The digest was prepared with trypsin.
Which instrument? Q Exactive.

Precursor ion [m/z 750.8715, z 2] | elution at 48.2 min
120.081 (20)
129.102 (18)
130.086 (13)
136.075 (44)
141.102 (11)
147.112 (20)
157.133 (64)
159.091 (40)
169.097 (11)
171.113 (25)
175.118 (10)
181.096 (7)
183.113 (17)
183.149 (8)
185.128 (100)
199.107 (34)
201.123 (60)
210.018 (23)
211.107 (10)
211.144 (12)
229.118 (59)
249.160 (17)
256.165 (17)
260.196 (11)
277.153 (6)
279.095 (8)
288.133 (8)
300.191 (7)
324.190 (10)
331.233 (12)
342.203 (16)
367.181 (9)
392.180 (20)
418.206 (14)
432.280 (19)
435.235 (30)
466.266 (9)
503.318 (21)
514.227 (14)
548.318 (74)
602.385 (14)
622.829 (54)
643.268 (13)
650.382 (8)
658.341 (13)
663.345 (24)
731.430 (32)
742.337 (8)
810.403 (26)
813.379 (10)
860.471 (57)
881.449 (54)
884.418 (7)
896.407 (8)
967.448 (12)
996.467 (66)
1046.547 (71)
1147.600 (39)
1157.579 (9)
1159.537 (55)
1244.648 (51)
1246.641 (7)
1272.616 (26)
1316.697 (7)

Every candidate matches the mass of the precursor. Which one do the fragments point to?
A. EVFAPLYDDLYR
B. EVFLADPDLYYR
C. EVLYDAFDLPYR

EVLYDAFDLPYR, option C.

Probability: 0.99
Peak labels: y1 at 175.12, y3 at 435.24, y4 at 548.32, y5 at 663.35, y6 at 810.40, y7 at 881.45, y8 at 996.47, y9 at 1159.54, y10 at 1272.62, b2 at 229.12, b3 at 342.20, y3-NH3 at 418.21, b2-H2O at 211.11, b3-H2O at 324.19, a2 at 201.12, internal-LYD at 392.18, immonium F at 120.08, immonium Y at 136.08
Another precursor seems to contribute: ALAPTWEEVATALK, 2+, precursor 750.41. Ions: y1 at 147.11, b2 at 185.13, b3 at 256.17, y2 at 260.20, y3 at 331.23, y4 at 432.28, y5 at 503.32, y6 at 602.39, y7 at 731.43, y8 at 860.47, y9 at 1046.55, y10 at 1147.60, y11 at 1244.65